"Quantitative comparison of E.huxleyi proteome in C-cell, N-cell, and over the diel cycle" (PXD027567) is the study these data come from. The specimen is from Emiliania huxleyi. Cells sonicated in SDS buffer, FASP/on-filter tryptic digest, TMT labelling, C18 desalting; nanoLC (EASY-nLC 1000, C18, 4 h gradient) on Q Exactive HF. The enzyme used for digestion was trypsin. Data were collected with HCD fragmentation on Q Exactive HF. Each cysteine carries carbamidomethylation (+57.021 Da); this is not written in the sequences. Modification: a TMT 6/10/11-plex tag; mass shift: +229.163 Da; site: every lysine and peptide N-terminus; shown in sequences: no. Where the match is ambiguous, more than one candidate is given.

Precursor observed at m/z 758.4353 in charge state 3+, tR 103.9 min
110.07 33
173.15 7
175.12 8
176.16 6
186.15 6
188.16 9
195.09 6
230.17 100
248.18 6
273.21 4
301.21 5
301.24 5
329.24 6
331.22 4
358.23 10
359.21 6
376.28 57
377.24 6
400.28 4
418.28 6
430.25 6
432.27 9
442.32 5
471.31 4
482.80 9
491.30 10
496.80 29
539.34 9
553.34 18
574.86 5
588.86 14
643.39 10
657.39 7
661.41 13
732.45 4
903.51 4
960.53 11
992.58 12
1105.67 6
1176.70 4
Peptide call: FKEELAHGGNAGLDK
P(correct): 0.99
Modifications: only the fixed ones
Calculated mass: 2272.2784 Da
Share of listed intensity explained: 71%
Backbone bonds with an ion: 11 of 14
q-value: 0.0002
Protein match: Cytochrome c peroxidase, mitochondrial (EHUX00137_LOCUS896, A0A7S3RE64)
Protein positions: 12-26
Taxon: Emiliania huxleyi
Residues whose order the peaks leave open: K2-E3, G9-N10, G12-L13
Fragment annotation: 230.17 = tag ion | 376.28 = y1 | 110.07 = imm H | 496.80 = b4++ | 553.34 = b5++ | 588.86 = b6++ | 661.41 = y4 | 992.58 = b4 | 960.53 = y8 | 491.30 = y2 | 432.27 = b3++ | 657.39 = b7++ | 377.24 = b1 | 195.09 = int(HG) | 1105.67 = b5 | 1176.70 = b6 | 732.45 = y5 | 903.51 = y7